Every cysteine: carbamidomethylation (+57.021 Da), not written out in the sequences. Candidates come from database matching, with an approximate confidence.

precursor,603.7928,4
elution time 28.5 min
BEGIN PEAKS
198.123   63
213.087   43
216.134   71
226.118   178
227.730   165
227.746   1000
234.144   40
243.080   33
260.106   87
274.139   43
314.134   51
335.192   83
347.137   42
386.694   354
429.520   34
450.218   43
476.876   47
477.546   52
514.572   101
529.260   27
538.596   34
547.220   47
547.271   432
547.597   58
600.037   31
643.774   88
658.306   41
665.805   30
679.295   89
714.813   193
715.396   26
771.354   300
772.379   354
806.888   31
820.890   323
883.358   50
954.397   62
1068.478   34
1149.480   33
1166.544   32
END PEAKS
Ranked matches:
1. MQSKPGEDFEHAALVPQPDTSK | 99%
Modified residues: none
Formula: C104H162N28O36S
Precursor error: -0.3 ppm
Share of listed intensity explained: 67%
Backbone bonds with an ion: 12 of 21
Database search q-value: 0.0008
Observed mass: 2411.142 Da
Order not fixed by the main ion series: M1-Q2, K4-E10, P16-Q17, S21-K22
Peak identities: y2 234.144 | y3 335.192 | y4 450.218 | y5 547.271 | y5 2+ 274.139 | y7 772.379 | y7 2+ 386.694 | b2 260.106 | b3 347.137 | b10 1149.480 | b11 2+ 643.774 | b11 3+ 429.520 | b12 2+ 679.295 | b13 2+ 714.813 | b13 3+ 476.876 | b14 2+ 771.354 | b14 3+ 514.572 | b15 2+ 820.890 | b15 3+ 547.597 | y2-H2O 216.134 | y5-H2O 529.260 | y6-NH3 658.306 | b2-NH3 243.080 | PQ-CO internal 198.123 | PD internal 213.087 | PQ internal 226.118 | PDT internal 314.134

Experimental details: Proteins were cut into peptides with trypsin. Fragmentation: HCD.